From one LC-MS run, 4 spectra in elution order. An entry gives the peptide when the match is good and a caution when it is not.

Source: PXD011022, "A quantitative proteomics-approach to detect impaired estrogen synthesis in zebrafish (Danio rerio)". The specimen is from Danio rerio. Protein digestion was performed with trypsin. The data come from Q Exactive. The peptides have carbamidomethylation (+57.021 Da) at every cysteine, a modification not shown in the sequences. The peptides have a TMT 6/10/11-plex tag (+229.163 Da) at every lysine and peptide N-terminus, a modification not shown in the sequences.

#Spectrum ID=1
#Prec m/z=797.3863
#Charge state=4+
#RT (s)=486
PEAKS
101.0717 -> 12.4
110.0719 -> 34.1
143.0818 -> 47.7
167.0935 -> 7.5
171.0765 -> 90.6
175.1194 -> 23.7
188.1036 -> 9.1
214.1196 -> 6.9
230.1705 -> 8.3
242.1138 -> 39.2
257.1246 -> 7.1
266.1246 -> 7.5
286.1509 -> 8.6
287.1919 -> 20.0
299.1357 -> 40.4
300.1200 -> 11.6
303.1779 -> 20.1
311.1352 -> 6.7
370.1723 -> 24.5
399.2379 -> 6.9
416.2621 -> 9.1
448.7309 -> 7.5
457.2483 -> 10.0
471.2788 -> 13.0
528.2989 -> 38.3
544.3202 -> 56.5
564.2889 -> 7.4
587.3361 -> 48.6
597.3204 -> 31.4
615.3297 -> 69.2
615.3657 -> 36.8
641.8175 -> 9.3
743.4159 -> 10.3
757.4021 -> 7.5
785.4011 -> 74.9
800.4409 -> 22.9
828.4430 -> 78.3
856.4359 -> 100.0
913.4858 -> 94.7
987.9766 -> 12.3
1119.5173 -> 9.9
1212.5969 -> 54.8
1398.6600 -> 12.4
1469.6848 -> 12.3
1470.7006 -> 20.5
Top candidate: GPSGSP(+15.99)GAP(+15.99)GAQGLQGHAGEP(+15.99)GEP(+15.99)GQAGAIGAR
Conf.: leaning
Measured neutral mass: 3185.516 Da
Fragment matches: 175.1194 -> y1, 303.1779 -> y3, 416.2621 -> y4, 544.3202 -> y6, 743.4159 -> y8, 800.4409 -> y9, 913.4858 -> y10, 457.2483 -> y10^2, 1212.5969 -> y13, 1398.6600 -> y15, 287.1919 -> b1, 471.2788 -> b3, 528.2989 -> b4, 615.3297 -> b5, 785.4011 -> b7, 856.4359 -> b8, 987.9766 -> b20^2, 286.1509 -> y3-NH3, 399.2379 -> y4-NH3, 448.7309 -> y10-NH3^2, 597.3204 -> b5-H2O, 587.3361 -> a5, 757.4021 -> a7, 828.4430 -> a8, 143.0818 -> internal P(+15.99)G-CO, 171.0765 -> internal P(+15.99)G, 242.1138 -> internal PSG, 257.1246 -> internal GAQ, 266.1246 -> internal GHA, 299.1357 -> internal P(+15.99)GQ, 300.1200 -> internal GEP(+15.99), 370.1723 -> internal P(+15.99)GAQ, 101.0717 -> imm Q, 110.0719 -> imm H, 230.1705 -> cleaved tag

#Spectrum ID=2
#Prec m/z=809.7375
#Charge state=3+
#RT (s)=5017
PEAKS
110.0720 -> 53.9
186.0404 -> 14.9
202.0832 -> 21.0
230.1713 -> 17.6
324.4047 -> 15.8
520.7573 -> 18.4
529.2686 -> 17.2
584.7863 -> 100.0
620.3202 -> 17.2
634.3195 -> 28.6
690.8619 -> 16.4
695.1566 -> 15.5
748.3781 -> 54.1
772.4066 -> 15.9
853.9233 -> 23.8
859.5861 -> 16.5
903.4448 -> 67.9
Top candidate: EENLGMHQVLDQTLQELNS
Conf.: fairly confident
Molecular formula: C99[13C]4H168N27[15N]O37S | Monoisotopic mass: 2426.1950 Da | Matched intensity: 81% | Measured neutral mass: 2426.191 Da
Fragment matches: 772.4066 -> b5, 903.4448 -> b6, 520.7573 -> b7^2, 584.7863 -> b8^2, 634.3195 -> b9^2, 690.8619 -> b10^2, 748.3781 -> b11^2, 202.0832 -> y2-H2O, 853.9233 -> b13-H2O^2, 110.0720 -> imm H, 230.1713 -> cleaved tag

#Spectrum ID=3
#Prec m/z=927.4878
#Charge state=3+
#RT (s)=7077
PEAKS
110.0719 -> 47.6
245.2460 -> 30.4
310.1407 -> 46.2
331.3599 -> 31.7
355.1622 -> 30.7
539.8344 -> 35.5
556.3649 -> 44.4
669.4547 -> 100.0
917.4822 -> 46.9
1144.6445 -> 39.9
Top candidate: VLNLPETVVEGTSYMPEQFLQR via the M+1 peak
Conf.: tentative
Measured neutral mass: 2779.442 Da (M+1 peak)
Fragment matches: 917.4822 -> y7, 556.3649 -> b3, 669.4547 -> b4, 355.1622 -> internal PEQ

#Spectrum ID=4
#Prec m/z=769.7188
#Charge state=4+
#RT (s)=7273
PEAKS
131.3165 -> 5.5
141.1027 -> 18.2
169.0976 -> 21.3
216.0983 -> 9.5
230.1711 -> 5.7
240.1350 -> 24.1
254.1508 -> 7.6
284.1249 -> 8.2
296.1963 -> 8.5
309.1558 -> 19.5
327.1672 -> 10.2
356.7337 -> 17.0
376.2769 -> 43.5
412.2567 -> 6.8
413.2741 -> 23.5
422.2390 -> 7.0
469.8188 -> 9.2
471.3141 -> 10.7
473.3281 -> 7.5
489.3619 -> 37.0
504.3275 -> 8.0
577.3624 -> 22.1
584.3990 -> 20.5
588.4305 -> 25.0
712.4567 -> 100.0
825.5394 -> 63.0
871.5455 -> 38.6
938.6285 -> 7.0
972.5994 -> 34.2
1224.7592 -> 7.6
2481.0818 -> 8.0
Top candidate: LGALQLLSAGAIAGVPAASLVTPADVIK via the M+1 peak
Conf.: fairly confident
Molecular formula: C135[13C]8H246N32[15N]2O39 | Monoisotopic mass: 3073.8521 Da | Matched intensity: 78% | Measured neutral mass: 3074.846 Da (M+1 peak)
Fragment matches: 376.2769 -> y1, 489.3619 -> y2, 588.4305 -> y3, 871.5455 -> y6, 972.5994 -> y7, 471.3141 -> b3, 584.3990 -> b4, 712.4567 -> b5, 825.5394 -> b6, 938.6285 -> b7, 1224.7592 -> b11, 141.1027 -> internal PA-CO, 169.0976 -> internal PA, 216.0983 -> internal SAG, 240.1350 -> internal PAA, 254.1508 -> internal GVP, 284.1249 -> internal PAD, 327.1672 -> internal PAAS, 230.1711 -> cleaved tag